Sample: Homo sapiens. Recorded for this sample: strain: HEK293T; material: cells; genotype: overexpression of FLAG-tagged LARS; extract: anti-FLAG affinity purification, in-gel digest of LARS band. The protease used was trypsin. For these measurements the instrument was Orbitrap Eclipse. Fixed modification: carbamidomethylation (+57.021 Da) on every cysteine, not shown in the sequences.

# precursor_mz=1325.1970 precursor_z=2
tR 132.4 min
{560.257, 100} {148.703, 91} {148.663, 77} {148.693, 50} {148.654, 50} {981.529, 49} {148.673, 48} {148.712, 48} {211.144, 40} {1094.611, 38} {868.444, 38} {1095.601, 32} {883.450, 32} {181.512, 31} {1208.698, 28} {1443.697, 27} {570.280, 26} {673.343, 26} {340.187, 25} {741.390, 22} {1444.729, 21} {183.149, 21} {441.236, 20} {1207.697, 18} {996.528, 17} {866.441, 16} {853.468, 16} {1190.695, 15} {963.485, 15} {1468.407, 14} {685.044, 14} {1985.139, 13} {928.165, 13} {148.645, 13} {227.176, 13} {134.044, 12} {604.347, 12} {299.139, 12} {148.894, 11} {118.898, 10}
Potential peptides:
- IIPTLEEGLQLPSPTATSQLPLESD (confidence 75%)
Neutral mass: 2648.379 Da
Peak identities:
* 134.044 = y1
* 227.176 = b2
* 560.257 = y5
* 673.343 = y6
* 853.468 = b8
* 1094.611 = b10
* 1207.697 = b11